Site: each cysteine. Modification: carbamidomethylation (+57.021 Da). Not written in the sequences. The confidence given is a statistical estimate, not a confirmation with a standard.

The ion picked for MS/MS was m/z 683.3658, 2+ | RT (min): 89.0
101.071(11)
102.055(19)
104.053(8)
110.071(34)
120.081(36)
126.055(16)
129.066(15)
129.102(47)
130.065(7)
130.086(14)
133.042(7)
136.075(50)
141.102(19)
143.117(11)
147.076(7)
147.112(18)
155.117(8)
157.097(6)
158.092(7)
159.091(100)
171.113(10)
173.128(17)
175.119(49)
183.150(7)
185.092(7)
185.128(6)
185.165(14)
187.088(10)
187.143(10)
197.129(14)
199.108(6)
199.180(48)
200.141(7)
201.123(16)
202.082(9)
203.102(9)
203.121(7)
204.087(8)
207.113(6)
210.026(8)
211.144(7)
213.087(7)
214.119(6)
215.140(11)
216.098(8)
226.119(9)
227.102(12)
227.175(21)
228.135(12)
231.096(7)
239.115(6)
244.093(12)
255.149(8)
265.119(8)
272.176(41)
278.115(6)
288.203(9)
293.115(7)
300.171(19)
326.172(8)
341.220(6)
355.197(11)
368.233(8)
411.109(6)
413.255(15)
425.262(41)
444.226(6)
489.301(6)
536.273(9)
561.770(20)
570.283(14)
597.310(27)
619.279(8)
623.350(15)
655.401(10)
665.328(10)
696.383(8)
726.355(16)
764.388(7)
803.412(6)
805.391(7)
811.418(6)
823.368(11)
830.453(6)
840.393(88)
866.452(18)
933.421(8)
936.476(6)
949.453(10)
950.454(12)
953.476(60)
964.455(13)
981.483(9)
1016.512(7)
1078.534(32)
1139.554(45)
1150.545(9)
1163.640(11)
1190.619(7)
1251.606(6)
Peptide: LLWINEGDHLR
Conf.: very high, 99%
Mods: none
Monoisotopic mass: 1364.7201 Da
Error: -2.2 ppm
Backbone bonds with an ion: 8 of 10
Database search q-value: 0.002
Protein match: Arginine kinase (DPMN_086967, A0A9D4KTA2)
Location: 253-263
Observed mass: 1364.717 Da
Marked peaks:
102.055 immonium E
110.071 immonium H
158.092 y1-NH3
159.091 immonium W
175.119 y1
199.180 a2
200.141 int. IN-CO
216.098 int. NE-CO
227.175 b2
228.135 int. IN
244.093 int. NE
272.176 int. LW-CO
288.203 y2
300.171 int. LW
413.255 b3
425.262 y3
561.770 y9-NH3²⁺
570.283 y9²⁺
597.310 y5
623.350 b5-NH3
726.355 y6
823.368 y7-NH3
840.393 y7
953.476 y8
1078.534 b9
1139.554 y9

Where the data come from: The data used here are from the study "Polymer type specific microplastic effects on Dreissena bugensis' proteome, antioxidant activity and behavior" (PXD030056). Derived from Dreissena rostriformis bugensis. Conditions of this sample: material: digestive gland. The sample was digested using trypsin. The data come from Q Exactive HF-X.